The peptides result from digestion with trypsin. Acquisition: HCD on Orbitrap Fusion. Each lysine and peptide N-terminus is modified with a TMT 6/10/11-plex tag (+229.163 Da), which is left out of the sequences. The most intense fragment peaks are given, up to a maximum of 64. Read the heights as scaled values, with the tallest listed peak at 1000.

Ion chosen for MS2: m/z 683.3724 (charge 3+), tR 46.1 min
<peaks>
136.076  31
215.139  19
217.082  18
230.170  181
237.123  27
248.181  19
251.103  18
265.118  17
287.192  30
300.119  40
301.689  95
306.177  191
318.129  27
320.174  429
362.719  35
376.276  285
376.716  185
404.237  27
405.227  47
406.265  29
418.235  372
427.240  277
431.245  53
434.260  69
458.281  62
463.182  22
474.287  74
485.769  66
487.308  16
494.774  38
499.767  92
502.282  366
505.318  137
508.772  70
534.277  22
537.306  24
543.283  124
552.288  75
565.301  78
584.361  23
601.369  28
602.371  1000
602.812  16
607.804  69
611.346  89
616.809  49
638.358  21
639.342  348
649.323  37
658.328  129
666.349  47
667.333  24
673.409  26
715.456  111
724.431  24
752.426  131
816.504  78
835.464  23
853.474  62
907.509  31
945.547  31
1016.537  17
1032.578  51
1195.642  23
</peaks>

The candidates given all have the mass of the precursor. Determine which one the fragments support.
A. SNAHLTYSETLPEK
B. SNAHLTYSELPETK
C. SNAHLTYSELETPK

Result: A, SNAHLTYSETLPEK.

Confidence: confident
Annotation: Y immonium at 136.076, internal-LT at 215.139, internal-SE at 217.082, cleaved tag at 230.170, internal-TY-CO at 237.123, internal-YS at 251.103, internal-TY at 265.118, internal-SET-H2O at 300.119, y3²⁺ at 301.689, internal-SET at 318.129, b4²⁺ at 320.174, y1 at 376.276, b5²⁺ at 376.716, b6-H2O²⁺ at 418.235, b6²⁺ at 427.240, b2 at 431.245, a3 at 474.287, y2-H2O at 487.308, b7-H2O²⁺ at 499.767, b3 at 502.282, y2 at 505.318, b7²⁺ at 508.772, b8-H2O²⁺ at 543.283, b8²⁺ at 552.288, y3-H2O at 584.361, y3 at 602.371, b9-H2O²⁺ at 607.804, a4 at 611.346, b9²⁺ at 616.809, b4 at 639.342, b10-H2O²⁺ at 658.328, b10²⁺ at 667.333, y4 at 715.456, a5 at 724.431, b5 at 752.426, y5 at 816.504, b6-H2O at 835.464, b6 at 853.474, y6 at 945.547, b7 at 1016.537, y7 at 1032.578, y8 at 1195.642